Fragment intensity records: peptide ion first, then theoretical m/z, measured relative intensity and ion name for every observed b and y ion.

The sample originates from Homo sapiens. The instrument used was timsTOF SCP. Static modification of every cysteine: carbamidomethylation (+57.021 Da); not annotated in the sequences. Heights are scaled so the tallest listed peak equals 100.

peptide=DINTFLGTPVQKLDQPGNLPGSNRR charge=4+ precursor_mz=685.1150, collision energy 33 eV
    331.220 (72) (y2)
    343.161 (50) (b3)
    400.230 (40) (y7++)
    444.209 (41) (b4)
    534.289 (100) (y10++)
    589.316 (59) (y5)
    591.277 (19) (b5)
    598.318 (47) (y11++)
    655.832 (38) (y12++)
    686.369 (32) (y6)
    704.361 (30) (b6)
    712.374 (35) (y13++)
    761.383 (26) (b7)
    776.421 (55) (y14++)
    799.453 (60) (y7)
    840.450 (51) (y15++)
    889.985 (37) (y16++)
    938.511 (45) (y17++)
    989.035 (38) (y18++)
    1017.546 (43) (y19++)
    1067.570 (19) (y10)
    1074.088 (17) (y20++)
    1147.622 (21) (y21++)
    1195.629 (29) (y11)

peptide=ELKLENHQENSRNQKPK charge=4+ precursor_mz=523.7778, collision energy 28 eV
    432.732 (49) (b7++)
    496.762 (58) (b8++)
    550.794 (56) (y9++)
    614.362 (34) (y5)
    614.823 (100) (y10++)
    683.353 (63) (y11++)
    739.871 (57) (b12++)
    861.438 (70) (y14++)

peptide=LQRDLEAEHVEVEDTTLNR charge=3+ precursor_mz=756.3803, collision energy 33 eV
    402.246 (14) (y3)
    546.775 (54) (b9++)
    596.309 (82) (b10++)
    660.831 (75) (b11++)
    710.365 (47) (b12++)
    719.368 (35) (y6)
    721.350 (100) (y12++)
    755.405 (50) (b6)
    756.868 (46) (y13++)
    832.400 (42) (b14++)
    877.931 (70) (y15++)
    947.479 (21) (y8)
    955.484 (34) (b8)
    1076.522 (6) (y9)
    1077.525 (48) (y18++)
    1175.590 (45) (y10)